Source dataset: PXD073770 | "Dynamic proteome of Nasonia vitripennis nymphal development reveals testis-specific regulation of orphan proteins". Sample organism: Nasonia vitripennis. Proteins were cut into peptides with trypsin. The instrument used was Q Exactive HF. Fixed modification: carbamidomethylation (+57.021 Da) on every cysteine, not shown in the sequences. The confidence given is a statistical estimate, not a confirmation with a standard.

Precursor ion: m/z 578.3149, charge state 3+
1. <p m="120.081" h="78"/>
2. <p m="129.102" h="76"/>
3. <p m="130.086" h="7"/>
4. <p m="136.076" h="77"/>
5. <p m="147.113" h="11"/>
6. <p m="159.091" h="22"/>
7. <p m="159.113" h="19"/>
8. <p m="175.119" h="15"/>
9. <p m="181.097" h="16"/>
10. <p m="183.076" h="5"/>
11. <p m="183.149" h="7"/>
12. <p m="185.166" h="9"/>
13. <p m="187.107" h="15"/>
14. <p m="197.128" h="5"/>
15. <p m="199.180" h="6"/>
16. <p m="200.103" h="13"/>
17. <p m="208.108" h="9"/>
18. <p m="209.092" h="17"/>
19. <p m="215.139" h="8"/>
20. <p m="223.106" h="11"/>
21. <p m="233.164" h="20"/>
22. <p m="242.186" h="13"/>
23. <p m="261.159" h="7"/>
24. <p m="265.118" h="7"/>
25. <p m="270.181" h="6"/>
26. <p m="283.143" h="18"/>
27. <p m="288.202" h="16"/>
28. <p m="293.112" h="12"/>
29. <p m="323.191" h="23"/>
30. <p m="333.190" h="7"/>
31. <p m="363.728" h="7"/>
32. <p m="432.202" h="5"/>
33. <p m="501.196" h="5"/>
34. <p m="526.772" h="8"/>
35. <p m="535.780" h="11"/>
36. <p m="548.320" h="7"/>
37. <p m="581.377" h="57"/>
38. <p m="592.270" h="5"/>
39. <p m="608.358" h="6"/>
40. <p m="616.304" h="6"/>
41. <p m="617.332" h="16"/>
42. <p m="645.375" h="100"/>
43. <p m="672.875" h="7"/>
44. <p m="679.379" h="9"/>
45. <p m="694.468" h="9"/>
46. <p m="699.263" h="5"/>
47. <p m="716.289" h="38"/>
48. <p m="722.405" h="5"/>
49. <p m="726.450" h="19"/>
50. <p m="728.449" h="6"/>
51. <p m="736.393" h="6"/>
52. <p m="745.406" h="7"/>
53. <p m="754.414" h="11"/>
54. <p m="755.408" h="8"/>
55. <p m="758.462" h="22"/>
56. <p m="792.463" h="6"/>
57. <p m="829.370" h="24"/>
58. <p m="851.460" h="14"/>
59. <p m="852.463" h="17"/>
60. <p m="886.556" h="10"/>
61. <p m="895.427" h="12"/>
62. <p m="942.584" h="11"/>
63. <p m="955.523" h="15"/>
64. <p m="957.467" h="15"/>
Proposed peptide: QPYETDIKIPLM[+15.9949]IR
Estimated confidence: 0.99
Mods: oxidation on M12
Molecular formula: C78H129N19O23S
Theoretical neutral mass: 1731.9229 Da
Mass error: -0.0 ppm
Backbone bonds with an ion: 9 of 13
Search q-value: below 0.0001
Protein: Sulfatase N-terminal domain-containing protein (A0A7M6UCQ7)
Position in protein: 319-332
Organism: Nasonia vitripennis
Neutral mass: 1731.923 Da
Order taken from the database: Q1-P2, T5-I7, L11-M12
Peaks accounted for: 136.076 Imm-Y | 175.119 y1 | 208.108 b2-H2O | 209.092 b2-NH3 | 288.202 y2 | 323.191 y5++ | 501.196 b4-NH3 | 535.780 b9-H2O++ | 548.320 y4 | 581.377 y5-CH4SO | 608.358 y10++ | 645.375 y5 | 672.875 y11++ | 716.289 b6-H2O | 745.406 y12-H2O++ | 754.414 y12++ | 758.462 y6 | 829.370 b7-H2O | 886.556 y7 | 957.467 b8-H2O